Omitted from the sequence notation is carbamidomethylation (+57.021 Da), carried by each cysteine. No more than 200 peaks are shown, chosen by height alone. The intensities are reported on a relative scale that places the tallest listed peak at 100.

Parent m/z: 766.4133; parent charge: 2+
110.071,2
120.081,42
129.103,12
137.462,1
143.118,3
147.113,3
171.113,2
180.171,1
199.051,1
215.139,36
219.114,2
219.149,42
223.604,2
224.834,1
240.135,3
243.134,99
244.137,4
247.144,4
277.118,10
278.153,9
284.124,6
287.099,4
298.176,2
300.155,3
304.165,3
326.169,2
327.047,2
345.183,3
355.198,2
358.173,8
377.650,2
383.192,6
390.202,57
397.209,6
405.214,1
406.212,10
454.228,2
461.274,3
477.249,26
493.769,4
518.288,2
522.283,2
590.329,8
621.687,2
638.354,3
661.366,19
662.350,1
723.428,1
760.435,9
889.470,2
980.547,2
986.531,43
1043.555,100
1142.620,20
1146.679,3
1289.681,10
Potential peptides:
- LEFVGPEVAIAQMK (0.99)
Chemical formula: C70H114N16O20S; Calculated monoisotopic mass: 1530.8116 Da; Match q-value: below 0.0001; Source protein: Muconolactone isomerase domain-containing protein (NVIE_002010, A0A060HC98); Location: 38-51; Neutral mass: 1530.812 Da; Stretches of unproven order: L1-E2
Identified fragments: 120.081 = Imm-F, 129.103 = y1-H2O+, 143.118 = internal-VA-CO, 147.113 = y1+, 171.113 = internal-VA, 215.139 = a2+, 219.149 = internal-FV-CO, 243.134 = b2+, 244.137 = b2+ iso1, 247.144 = internal-FV, 277.118 = internal-EF, 278.153 = y2+, 284.124 = internal-GPE, 300.155 = internal-EVA, 304.165 = internal-FVG, 326.169 = internal-PEV, 383.192 = internal-VGPE, 390.202 = b3+, 397.209 = internal-PEVA, 406.212 = y3+, 477.249 = y4+, 493.769 = y9++, 522.283 = y10++, 590.329 = y5+, 661.366 = y6+, 760.435 = y7+, 889.470 = y8+, 986.531 = y9+, 1043.555 = y10+, 1142.620 = y11+, 1289.681 = y12+

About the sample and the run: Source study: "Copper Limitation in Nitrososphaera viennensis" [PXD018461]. The origin of the sample is Nitrososphaera viennensis EN76. Recorded for this sample: strain: EN76; material: cells; treatment: copper limitation (TETA chelator); time: 13 days; extract: TRIzol protein extract. The proteins had been digested by trypsin. Acquisition instrument: Q Exactive Plus. Multiply charged fragments may be listed at their singly charged m/z, since the data were charge-deconvoluted.